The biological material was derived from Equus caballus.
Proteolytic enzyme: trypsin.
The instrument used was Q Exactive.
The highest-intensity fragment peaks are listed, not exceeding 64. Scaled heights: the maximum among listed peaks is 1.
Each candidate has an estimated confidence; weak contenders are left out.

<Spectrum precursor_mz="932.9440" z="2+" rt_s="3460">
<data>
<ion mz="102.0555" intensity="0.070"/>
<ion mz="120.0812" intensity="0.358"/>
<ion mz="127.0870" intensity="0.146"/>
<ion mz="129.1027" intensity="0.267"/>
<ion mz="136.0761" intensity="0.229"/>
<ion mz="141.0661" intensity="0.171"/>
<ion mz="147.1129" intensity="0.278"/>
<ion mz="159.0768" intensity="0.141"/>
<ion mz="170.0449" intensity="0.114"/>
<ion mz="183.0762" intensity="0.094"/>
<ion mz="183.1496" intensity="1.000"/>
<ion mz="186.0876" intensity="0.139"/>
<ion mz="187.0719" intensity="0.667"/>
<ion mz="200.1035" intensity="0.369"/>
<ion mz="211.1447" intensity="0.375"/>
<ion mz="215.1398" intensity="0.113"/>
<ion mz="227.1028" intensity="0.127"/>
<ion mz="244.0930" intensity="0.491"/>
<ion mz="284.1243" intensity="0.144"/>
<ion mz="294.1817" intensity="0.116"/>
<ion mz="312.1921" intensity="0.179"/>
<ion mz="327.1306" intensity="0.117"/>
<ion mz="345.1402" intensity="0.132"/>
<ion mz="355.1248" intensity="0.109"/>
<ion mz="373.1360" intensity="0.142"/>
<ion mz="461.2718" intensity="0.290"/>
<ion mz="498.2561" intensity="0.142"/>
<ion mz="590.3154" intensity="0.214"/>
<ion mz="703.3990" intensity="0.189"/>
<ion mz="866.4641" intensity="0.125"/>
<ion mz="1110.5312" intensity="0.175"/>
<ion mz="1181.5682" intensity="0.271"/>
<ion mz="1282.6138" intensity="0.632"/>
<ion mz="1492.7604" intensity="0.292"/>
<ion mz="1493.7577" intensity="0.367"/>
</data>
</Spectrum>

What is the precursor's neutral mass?
Neutral mass = 2 × (m/z − 1.00728) = 1863.873 Da.

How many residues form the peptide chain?
The peptide has 17 residues.

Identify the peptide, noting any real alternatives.
ADGEPITADEYLENSLK
P(correct): 99%
Close rivals: -

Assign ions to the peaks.
183.1496 → int(PI-CO)
187.0719 → b2
1282.6138 → y11
244.0930 → b3
211.1447 → int(PI)
1493.7577 → y13 13C
1492.7604 → y13
461.2718 → y4
147.1129 → y1
1181.5682 → y10
129.1027 → y1-H2O
136.0761 → imm. Y
590.3154 → y5
703.3990 → y6
312.1921 → int(PIT)
1110.5312 → y9
284.1243 → int(GEP)
498.2561 → y8++
373.1360 → b4
159.0768 → a2
345.1402 → a4
227.1028 → int(EP)
866.4641 → y7
294.1817 → int(PIT-H2O)
215.1398 → int(IT)
355.1248 → b4-H2O
102.0555 → imm. E

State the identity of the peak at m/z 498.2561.
m/z 498.2561, ion y8++, the last 8 residues (EYLENSLK), charge 2+.

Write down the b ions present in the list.
b2, b3 and b4.